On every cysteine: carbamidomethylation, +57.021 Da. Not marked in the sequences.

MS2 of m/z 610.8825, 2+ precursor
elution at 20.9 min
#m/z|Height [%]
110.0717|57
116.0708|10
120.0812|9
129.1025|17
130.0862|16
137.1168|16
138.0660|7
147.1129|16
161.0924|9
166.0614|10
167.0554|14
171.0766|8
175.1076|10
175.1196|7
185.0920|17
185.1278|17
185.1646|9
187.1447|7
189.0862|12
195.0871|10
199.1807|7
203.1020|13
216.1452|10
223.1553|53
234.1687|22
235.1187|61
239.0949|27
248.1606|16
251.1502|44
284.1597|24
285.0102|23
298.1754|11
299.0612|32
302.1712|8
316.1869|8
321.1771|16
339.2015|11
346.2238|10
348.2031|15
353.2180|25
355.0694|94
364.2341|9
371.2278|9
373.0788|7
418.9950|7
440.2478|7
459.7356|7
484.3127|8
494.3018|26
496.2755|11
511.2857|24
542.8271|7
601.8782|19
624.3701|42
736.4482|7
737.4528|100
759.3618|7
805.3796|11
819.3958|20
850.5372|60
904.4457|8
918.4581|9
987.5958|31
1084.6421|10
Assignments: [(185.1278, "y1+"), (339.2015, "y3+"), (440.2478, "y4+"), (511.2857, "y5+"), (624.3701, "y6+"), (737.4528, "y7+"), (850.5372, "y8+"), (987.5958, "y9+"), (494.3018, "y9++"), (1084.6421, "y10+"), (542.8271, "y10++"), (234.1687, "b2+"), (371.2278, "b3+"), (484.3127, "b4+"), (353.2180, "b3-H2O+"), (601.8782, "precursor-H2O++"), (348.2031, "internal-PHI"), (364.2341, "internal-HII"), (110.0717, "immonium H")]
Proposed peptide: K[+8.0142]PHIIIATPGR[+10.0083], confident, 99%
Molecular formula: C43[13C]12H95N11[15N]6O13; Theoretical neutral mass: 1219.7520 Da; Intensity explained: 40%; Bond coverage: 9 of 10; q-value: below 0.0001; Taxon: Homo sapiens

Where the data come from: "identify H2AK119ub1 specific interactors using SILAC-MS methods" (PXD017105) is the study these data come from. Organism(s): Homo sapiens. Sample conditions: strain: HEK293T; material: nuclear extract pull-down; extract: mononucleosome pull-down, in-gel digest; bait: H2AK119ub1 mononucleosome and unmodified H2A mononucleosome mixed. Peptides were produced with trypsin as the protease. Tandem mass spectra were obtained on Q Exactive by means of HCD fragmentation.